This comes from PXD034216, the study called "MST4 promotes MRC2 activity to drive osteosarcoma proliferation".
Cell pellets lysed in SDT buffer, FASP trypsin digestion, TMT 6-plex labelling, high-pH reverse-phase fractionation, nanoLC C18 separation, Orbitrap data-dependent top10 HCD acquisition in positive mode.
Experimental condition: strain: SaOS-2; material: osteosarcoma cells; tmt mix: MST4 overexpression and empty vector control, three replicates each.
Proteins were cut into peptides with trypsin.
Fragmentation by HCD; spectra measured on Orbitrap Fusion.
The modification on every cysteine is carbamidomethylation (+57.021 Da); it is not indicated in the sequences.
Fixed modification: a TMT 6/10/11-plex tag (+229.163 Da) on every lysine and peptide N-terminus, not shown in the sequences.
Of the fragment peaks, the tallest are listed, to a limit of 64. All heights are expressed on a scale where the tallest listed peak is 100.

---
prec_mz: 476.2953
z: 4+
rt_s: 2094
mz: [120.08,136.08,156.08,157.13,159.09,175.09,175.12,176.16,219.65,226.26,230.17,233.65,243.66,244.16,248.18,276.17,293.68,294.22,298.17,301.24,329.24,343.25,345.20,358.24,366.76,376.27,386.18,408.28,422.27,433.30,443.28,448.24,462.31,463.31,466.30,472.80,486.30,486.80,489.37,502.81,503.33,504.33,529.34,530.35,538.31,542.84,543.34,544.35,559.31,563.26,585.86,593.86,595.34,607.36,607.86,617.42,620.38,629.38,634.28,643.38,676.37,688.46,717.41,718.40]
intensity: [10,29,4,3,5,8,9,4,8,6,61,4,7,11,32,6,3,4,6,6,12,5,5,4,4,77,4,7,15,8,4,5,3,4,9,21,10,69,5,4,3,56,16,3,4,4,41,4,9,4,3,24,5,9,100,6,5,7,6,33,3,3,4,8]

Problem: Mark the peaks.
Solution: b6++ = 607.86, y1 = 376.27, b4++ = 486.80, intact tag = 230.17, y2 = 504.33, b5++ = 543.34, b7++ = 643.38, b3++ = 422.27, y2-NH3++ = 244.16, b2++ = 358.24, b1++ = 294.22, y4 = 688.46

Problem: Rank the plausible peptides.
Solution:
1) KQQELEALQK, 99%